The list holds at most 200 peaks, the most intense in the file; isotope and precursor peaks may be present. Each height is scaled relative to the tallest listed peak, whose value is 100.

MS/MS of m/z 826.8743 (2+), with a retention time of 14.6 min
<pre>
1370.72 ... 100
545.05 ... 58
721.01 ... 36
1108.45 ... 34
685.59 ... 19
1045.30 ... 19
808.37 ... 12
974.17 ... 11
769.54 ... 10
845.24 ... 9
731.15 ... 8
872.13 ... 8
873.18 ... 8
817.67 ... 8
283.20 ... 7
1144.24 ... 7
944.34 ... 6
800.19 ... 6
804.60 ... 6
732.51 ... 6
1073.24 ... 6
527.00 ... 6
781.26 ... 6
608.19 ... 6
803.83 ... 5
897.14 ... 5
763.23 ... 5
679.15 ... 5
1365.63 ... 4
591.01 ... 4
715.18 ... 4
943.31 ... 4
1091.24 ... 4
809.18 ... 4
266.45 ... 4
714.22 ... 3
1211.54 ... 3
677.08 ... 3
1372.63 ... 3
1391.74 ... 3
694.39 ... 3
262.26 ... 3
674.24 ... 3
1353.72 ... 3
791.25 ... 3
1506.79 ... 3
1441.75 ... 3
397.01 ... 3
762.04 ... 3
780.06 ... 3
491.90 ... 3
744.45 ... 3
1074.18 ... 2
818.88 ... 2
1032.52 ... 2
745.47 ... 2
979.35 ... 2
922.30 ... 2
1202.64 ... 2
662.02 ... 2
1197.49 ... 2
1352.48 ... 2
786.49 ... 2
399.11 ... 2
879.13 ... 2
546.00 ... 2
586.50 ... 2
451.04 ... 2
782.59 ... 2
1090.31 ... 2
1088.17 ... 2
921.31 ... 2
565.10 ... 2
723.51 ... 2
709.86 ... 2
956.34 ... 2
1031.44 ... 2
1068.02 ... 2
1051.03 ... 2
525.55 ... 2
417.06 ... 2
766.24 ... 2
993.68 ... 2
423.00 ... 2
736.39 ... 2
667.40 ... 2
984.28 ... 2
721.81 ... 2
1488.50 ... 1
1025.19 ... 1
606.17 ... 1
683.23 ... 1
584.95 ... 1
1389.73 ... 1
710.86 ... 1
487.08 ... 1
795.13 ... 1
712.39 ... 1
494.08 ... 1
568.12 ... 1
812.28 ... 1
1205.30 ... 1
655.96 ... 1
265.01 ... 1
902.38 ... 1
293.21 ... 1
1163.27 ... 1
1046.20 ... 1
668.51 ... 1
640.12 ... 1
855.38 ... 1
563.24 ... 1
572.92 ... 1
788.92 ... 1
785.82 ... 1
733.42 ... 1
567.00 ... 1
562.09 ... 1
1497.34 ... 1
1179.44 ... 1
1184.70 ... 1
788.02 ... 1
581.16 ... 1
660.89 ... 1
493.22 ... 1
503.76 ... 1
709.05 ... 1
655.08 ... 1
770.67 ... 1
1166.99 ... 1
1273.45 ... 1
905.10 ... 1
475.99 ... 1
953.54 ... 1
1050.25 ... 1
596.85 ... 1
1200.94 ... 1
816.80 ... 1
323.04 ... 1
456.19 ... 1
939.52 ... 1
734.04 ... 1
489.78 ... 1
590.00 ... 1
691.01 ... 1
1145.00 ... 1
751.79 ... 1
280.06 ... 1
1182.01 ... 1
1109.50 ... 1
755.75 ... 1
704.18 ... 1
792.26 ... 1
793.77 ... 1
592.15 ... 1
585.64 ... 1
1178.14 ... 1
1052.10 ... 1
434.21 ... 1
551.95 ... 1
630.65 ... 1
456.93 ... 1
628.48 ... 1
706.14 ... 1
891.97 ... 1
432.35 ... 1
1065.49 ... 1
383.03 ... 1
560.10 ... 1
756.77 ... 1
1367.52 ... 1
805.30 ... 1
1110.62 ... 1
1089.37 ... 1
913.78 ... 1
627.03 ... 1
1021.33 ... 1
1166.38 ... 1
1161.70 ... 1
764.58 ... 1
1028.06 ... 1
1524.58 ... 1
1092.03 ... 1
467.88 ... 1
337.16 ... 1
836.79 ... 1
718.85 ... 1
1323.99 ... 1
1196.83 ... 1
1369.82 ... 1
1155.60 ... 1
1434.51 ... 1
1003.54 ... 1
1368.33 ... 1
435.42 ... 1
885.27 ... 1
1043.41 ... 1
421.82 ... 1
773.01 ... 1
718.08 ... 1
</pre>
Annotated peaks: b3 283.20, y5 545.05, y5 M+1 546.00, b6 608.19, y6 674.24, b7 679.15, y13++ 685.59, y7-NH3 714.22, y14++ 721.01, y7 731.15, y15++ 769.54, b8-NH3 791.25, b8-NH3 M+1 792.26, b8 808.37, b8 M+1 809.18, y8 845.24, b9 922.30, y9 974.17, b10 979.35, y10 1045.30, y10 M+1 1046.20, b11-H2O 1090.31, b11 1108.45, b11 M+1 1109.50, y13-H2O 1352.48, y13 1370.72
Proposed peptides:
1. NPAPEVAENGEPGEDK 99%
Formula: C68H105N19O29
Monoisotopic mass: 1651.7326 Da
Mass error: +0.9 ppm

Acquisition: Digested with trypsin. Fragmentation: CID; instrument: Orbitrap Fusion Lumos. Fragment m/z values are accurate only to about 0.5.